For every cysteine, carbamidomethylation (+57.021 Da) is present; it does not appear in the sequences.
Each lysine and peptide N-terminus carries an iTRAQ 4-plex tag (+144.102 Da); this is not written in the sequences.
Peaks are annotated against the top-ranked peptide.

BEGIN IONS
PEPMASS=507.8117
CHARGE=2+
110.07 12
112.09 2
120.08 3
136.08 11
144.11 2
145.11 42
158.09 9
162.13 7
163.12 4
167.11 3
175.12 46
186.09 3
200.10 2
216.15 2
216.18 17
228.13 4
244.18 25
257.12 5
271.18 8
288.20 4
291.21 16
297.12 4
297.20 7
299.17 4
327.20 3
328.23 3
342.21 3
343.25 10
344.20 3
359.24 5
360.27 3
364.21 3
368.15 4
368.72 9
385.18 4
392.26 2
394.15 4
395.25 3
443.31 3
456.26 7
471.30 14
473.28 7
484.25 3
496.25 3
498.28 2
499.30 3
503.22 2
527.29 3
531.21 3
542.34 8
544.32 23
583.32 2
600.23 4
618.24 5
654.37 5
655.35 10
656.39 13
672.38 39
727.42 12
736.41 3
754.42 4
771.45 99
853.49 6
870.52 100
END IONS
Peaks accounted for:
- y1, 175.12
- y2, 288.20
- y3, 359.24
- y4, 473.28
- y5, 544.32
- y6, 672.38
- y7, 771.45
- b1, 244.18
- b2, 343.25
- b3, 471.30
- b4, 542.34
- b5, 656.39
- b6, 727.42
- y1-NH3, 158.09
- y2-NH3, 271.18
- y3-NH3, 342.21
- y4-NH3, 456.26
- y5-NH3, 527.29
- y6-NH3, 655.35
- y7-NH3, 754.42
- a1, 216.18
- a3, 443.31
- parent-NH3^2, 499.30
- int. AN, 186.09
- int. QA, 200.10
- int. VQ, 228.13
- int. ANA, 257.12
- int. VQA, 299.17
- int. QANA, 385.18
- immonium R-NH3, 112.09
- whole tag, 145.11
Match: VVQANALR (confident)
Calculated monoisotopic mass: 1013.6104 Da
Error: -1.5 ppm
Share of listed intensity explained: 64%
Protein's organism: Mus musculus

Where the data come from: Species: Mus musculus. Experimental condition: material: sperm; itraq mix: Cmtm4 knockout and wild type. Protease for the digest: trypsin. Source instrument: Q Exactive.